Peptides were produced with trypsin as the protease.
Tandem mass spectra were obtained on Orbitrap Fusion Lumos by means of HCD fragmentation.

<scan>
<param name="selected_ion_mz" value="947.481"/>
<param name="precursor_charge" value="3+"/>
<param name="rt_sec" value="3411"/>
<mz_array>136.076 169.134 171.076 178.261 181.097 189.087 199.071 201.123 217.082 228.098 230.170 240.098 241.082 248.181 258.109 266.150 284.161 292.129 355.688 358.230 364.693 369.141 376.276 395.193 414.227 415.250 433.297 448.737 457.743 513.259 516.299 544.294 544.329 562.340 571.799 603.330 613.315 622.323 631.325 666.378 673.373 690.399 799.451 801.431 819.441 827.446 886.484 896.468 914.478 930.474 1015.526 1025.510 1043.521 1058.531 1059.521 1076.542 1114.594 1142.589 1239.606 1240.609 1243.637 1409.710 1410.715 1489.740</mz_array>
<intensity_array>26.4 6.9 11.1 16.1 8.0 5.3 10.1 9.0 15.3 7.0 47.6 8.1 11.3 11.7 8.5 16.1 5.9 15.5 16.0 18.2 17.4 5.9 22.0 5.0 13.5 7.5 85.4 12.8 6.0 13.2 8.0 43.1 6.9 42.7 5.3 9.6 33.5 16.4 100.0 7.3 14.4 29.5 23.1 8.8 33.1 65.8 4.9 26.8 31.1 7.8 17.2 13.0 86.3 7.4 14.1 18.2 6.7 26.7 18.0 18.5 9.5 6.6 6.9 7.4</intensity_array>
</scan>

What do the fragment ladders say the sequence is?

The precursor's neutral mass is 2839.421 Da, given m/z 947.481 and charge 3+.

Series: y; read from: C-terminus; start: water plus a proton (19.018):
y1 376.276: +357.258 = K(+229.16)
y2 433.297: +57.021 = G
y3 562.340: +129.043 = E
y4 690.399: +128.059 = Q
y5 819.441: +129.042 = E
y7 1076.542: +257.101 = tentatively A + W, or C(+57.02) + P, or E + Q, order unknown
y8 1239.606: +163.064 = Y
y10 1409.710: +170.104 = tentatively A + V, or G + L/I, order unknown
From the last y ion to the whole peptide (MH+): 1430.72 = a gap, left open

We read the b series from the N-terminus, starting from a proton (1.007):
b1 358.230: +357.223 = Q with the terminal +229.16
b2 415.250: +57.020 = G
b3 544.294: +129.044 = E
b4 631.325: +87.031 = S
b6 827.446: +196.121 = tentatively P + V, order unknown
b7 914.478: +87.032 = S
b8 1043.521: +129.043 = E
b9 1142.589: +99.068 = V
b10 1243.637: +101.048 = T

Across the two ladders, b 1243.637 to the complement of y 1409.710: 188.09 = tentatively S + T, order unknown

What the steps support is (+229.16)-QGES<gap 196.121>SEVT<gap 188.09><gap 170.104>Y<gap 257.101>EQEGK(+229.16); they leave the rest open.

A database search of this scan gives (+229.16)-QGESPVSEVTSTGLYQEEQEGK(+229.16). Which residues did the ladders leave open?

196.121: PV, 196.121 by calculation
188.09: ST, 188.080 by calculation
170.104: GL, 170.106 by calculation
257.101: QE, 257.101 by calculation
Peptide mass: 2839.413 Da (calculated).

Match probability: 0.99
Assignments: y(1) +K(+229.16) = 376.28, y(2) +G = 433.30, y(3) +E = 562.34, y(4) +Q = 690.40, y(5) +E = 819.44, y(7) +QE = 1076.54, y(8) +Y = 1239.61, y(10) +GL = 1409.71, b(1) +(+229.16)-Q = 358.23, b(2) +G = 415.25, b(3) +E = 544.29, b(4) +S = 631.33, b(6) +PV = 827.45, b(7) +S = 914.48, b(8) +E = 1043.52, b(9) +V = 1142.59, b(10) +T = 1243.64, y(3)-18 = 544.33, y(4)-17 = 673.37, y(5)-18 = 801.43, y(6)-18 = 930.47, y(7)-18 = 1058.53, y(7)-17 = 1059.52, b(4)-18 = 613.32, b(7)-18 = 896.47, b(8)-18 = 1025.51, a(3) = 516.30, a(4) = 603.33, a(6) = 799.45, a(7) = 886.48, a(8) = 1015.53, a(9) = 1114.59, TS-18 internal = 171.08, TS internal = 189.09, ES-18 internal = 199.07, VT internal = 201.12, ES internal = 217.08, QE-18 internal = 240.10, QE internal = 258.11, SPV-18 internal = 266.15, SPV internal = 284.16, YQ internal = 292.13, imm(Y) = 136.08, tag ion = 230.17, y(8) iso1 = 1240.61, y(10) iso1 = 1410.72